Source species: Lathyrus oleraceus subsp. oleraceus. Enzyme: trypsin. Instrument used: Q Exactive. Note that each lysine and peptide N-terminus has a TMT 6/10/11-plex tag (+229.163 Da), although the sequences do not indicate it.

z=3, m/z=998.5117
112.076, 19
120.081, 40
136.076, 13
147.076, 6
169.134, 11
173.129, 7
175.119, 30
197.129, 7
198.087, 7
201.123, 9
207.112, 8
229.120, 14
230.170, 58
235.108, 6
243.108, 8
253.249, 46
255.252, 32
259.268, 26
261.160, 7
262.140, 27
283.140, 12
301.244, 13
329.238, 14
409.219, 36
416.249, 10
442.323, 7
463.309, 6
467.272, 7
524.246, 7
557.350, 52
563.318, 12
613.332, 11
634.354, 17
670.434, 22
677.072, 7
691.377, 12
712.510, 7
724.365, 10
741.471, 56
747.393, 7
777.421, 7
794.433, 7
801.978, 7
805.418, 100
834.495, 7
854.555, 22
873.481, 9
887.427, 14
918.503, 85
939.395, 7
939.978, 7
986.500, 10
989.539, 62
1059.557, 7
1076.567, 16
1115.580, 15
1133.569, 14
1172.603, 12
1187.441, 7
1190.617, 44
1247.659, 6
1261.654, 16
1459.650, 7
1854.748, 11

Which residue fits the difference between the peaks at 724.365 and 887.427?
The gap is 163.062, which matches tyrosine (Y), residue mass 163.063.

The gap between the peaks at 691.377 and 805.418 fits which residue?
With a residue mass of 114.043, asparagine (N) matches the gap of 114.041.

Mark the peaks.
{"175.12": "y1", "409.22": "y3", "524.25": "y4", "724.37": "y6", "887.43": "y7", "986.50": "y8", "1133.57": "y9", "416.25": "b1", "563.32": "b2", "634.35": "b3", "691.38": "b4", "805.42": "b5", "918.50": "b6", "989.54": "b7", "1076.57": "b8", "1190.62": "b10", "1261.65": "b11", "1059.56": "b8-NH3", "1115.58": "b9-H2O", "1172.60": "b10-H2O", "777.42": "a5", "173.13": "internal-SL-CO", "201.12": "internal-SL", "207.11": "internal-YA-CO", "229.12": "internal-LD", "235.11": "internal-YA", "243.11": "internal-AGN", "261.16": "internal-LF", "120.08": "immonium F", "136.08": "immonium Y", "230.17": "tag ion"}

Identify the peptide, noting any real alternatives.
WFAGNLASGGAAGASSLLFVYSLDYAR, probability 90%

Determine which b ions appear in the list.
b1, b2, b3, b4, b5, b6, b7, b8, b10 and b11.